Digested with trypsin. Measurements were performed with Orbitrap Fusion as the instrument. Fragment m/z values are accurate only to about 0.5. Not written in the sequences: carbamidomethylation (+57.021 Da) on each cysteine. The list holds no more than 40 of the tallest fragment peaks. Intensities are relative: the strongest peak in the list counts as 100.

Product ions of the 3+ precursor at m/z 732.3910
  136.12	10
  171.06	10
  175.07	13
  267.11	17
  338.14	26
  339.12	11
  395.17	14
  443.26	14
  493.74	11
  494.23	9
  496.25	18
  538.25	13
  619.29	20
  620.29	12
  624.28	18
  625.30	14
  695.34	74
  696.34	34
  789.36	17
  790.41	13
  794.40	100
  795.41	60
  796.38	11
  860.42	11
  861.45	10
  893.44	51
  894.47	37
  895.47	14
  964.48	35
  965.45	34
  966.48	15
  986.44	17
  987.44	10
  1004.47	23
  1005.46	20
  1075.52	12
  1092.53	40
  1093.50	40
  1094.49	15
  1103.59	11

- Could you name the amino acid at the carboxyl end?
  R = arginine.

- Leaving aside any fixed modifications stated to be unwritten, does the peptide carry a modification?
  Nope.

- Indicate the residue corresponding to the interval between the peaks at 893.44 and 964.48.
  Gap of 71.04 observed, consistent with residue mass 71.04 for alanine (A).

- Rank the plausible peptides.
  EHAPIALGASGVQAVVAQSYAR - secure

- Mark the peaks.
  - imm Y, 136.12
- y1, 175.07
- b2, 267.11
- b3, 338.14
- b8++, 395.17
- b11-H2O++, 493.74
- y4, 496.25
- b6, 619.29
- y5, 624.28
- y6, 695.34
- y6 M+1, 696.34
- b8, 789.36
- y7, 794.40
- y7 M+1, 795.41
- b9, 860.42
- y8, 893.44
- y8 M+1, 894.47
- y9, 964.48
- b11-H2O, 986.44
- b11-H2O M+1, 987.44
- b11, 1004.47
- y10-NH3, 1075.52
- y10, 1092.53
- b12, 1103.59